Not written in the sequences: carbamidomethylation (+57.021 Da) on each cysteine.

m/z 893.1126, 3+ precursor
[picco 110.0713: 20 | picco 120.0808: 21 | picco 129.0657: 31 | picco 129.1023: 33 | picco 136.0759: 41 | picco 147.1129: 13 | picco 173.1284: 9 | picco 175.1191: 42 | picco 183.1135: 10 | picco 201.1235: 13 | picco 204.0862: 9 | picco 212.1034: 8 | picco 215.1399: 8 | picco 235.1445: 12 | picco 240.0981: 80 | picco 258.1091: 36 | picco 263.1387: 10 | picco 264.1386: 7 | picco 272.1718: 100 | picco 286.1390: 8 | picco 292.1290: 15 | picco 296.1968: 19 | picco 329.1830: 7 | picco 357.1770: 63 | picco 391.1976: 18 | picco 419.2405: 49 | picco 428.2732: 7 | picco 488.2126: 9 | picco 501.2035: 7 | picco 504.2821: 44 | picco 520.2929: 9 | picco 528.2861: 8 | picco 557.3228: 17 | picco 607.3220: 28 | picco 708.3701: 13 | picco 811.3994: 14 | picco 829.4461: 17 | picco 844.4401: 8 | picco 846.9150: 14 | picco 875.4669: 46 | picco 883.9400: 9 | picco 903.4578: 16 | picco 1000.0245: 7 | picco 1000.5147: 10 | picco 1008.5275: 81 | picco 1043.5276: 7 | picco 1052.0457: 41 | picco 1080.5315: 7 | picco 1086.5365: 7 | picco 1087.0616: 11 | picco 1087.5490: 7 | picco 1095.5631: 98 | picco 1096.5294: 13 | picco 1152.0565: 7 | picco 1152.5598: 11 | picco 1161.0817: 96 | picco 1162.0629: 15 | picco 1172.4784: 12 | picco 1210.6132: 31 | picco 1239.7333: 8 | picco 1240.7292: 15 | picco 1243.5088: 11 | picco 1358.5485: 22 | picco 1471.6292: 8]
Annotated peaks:
| m/z | ion |
|---|---|
| 175.12 | y1+ |
| 428.27 | y3+ |
| 811.40 | y15++ |
| 846.92 | y16++ |
| 903.46 | y17++ |
| 1008.53 | y19++ |
| 1052.05 | y20++ |
| 1095.56 | y21++ |
| 1161.08 | y22++ |
| 1210.61 | y23++ |
| 258.11 | b2+ |
| 357.18 | b3+ |
| 488.21 | b4+ |
| 1043.53 | y20-NH3++ |
| 240.10 | b2-H2O+ |
| 1096.53 | b11-NH3+ |
| 329.18 | a3+ |
| 129.07 | internal AG |
| 173.13 | internal SL-CO |
| 183.11 | internal SL-H2O |
| 201.12 | internal SL |
| 110.07 | imm H |
Rank 1: [+42.0106]-SQVMSSPLLAGGHAVSLAPCDEPRR - probable, 90%
Chemical formula: C112H185N35O37S2; Theoretical neutral mass: 2676.3112 Da; Precursor mass error: +1.8 ppm; Bond coverage: 10 of 24; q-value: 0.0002; Protein: Tensin-4 (TNS4, Q8IZW8); Location: 2-26; Order taken from the database: S1-Q2, P7-L8, G11-E22, P23-R24

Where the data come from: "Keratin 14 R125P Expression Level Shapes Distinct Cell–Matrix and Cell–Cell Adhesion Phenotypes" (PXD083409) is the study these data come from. Sample origin: Homo sapiens. Sample conditions: material: integrin adhesion complexes from keratinocytes; time: 72 h culture; extract: DTBP-crosslinked integrin adhesion complex isolation, in-gel trypsin digestion. Digest: trypsin. The experiment used Q Exactive HF as its mass spectrometer.